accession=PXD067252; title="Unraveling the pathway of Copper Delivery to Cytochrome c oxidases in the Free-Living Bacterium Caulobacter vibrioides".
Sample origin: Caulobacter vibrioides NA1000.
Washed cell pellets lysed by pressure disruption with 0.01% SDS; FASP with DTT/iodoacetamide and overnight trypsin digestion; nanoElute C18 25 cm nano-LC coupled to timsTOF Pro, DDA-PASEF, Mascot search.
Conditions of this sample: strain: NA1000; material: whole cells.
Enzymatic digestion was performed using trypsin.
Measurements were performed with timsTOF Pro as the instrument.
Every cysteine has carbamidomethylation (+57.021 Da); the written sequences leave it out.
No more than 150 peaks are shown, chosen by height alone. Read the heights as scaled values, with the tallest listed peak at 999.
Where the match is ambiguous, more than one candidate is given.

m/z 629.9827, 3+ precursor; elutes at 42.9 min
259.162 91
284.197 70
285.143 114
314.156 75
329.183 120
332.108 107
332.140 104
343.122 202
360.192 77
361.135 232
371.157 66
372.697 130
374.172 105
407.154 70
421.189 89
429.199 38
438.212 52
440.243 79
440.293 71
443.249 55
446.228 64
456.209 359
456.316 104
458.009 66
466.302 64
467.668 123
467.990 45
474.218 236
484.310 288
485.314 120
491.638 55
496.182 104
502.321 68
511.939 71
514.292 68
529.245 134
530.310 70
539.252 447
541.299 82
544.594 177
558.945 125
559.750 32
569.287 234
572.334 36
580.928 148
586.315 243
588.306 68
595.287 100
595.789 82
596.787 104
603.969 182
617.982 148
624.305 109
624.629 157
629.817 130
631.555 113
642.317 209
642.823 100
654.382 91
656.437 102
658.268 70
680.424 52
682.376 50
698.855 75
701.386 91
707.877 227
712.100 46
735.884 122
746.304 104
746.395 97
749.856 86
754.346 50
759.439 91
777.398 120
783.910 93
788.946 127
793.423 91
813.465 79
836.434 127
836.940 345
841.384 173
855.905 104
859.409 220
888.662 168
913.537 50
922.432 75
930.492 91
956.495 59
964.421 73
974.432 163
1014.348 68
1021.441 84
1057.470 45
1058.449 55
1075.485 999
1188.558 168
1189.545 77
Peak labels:
ion	m/z
y4	572.33
y6++	372.70
y7	859.41
y8	974.43
y9	1075.49
y10	1188.56
y12++	707.88
y15++	836.43
b4	361.14
b5	474.22
b8	813.47
y7-H2O	841.38
y9-H2O	1057.47
y9-NH3	1058.45
y9-H2O++	529.25
y11-H2O++	642.32
y12-H2O++	698.86
y14-H2O++	783.91
b4-H2O	343.12
b5-H2O	456.21
b6-H2O	569.29
b7-H2O	682.38
a5	446.23
prec-NH3+++	624.31
internal GLI	284.20
internal TDD	332.11
internal LITD	443.25
y11-H2O++ isotope	642.82
Putative IDs:
1. DTSGLILITDDGDFLHR: highly likely, 90%
PTMs: none | Formula: C82H130N22O29 | Theoretical neutral mass: 1886.9374 Da | Precursor mass error: -5.9 ppm | From protein: Pseudouridine synthase (CCNA_01915, A0A0H3C9F0) | Protein positions: 115-131 | Protein's organism: Caulobacter vibrioides